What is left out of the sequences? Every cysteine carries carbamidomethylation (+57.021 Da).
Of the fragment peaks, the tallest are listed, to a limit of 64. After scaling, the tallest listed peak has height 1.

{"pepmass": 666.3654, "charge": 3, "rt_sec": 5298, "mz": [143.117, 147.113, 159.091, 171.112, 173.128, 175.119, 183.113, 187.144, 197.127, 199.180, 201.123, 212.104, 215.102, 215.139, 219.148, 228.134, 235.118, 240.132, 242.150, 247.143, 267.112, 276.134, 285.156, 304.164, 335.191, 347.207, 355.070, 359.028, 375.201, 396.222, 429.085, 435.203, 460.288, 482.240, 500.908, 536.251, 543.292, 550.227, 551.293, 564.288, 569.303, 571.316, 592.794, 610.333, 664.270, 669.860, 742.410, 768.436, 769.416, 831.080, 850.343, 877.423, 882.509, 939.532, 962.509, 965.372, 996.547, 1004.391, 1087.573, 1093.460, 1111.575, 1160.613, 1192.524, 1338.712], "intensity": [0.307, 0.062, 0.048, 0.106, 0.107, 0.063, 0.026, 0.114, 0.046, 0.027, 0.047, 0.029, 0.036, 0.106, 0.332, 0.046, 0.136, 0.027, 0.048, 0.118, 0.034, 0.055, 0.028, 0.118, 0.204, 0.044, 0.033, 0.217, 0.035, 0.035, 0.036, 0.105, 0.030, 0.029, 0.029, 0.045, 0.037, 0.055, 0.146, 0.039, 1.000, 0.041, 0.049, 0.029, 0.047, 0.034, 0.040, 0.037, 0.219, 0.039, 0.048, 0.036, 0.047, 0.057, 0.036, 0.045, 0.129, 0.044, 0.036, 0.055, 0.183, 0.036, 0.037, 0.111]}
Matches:
- (+43.01)-VFGALKGAVDGGLSIPHSTK, leaning
- VFGALK(+43.01)GAVDGGLSIPHSTK, doubtful
Peaks accounted for for the first candidate: 147.113 y1; 228.134 GAV internal; 242.150 GAL internal; 276.134 FGA internal; 285.156 y5(2+); 335.191 y3; 551.293 y5-H2O; 569.303 y5; 669.860 y14(2+); 769.416 y7; 882.509 y8; 939.532 y9; 996.547 y10; 1111.575 y11; 1338.712 y14

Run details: This one is from Homo sapiens. Cleavage enzyme: trypsin. For these spectra the fragmentation method was HCD.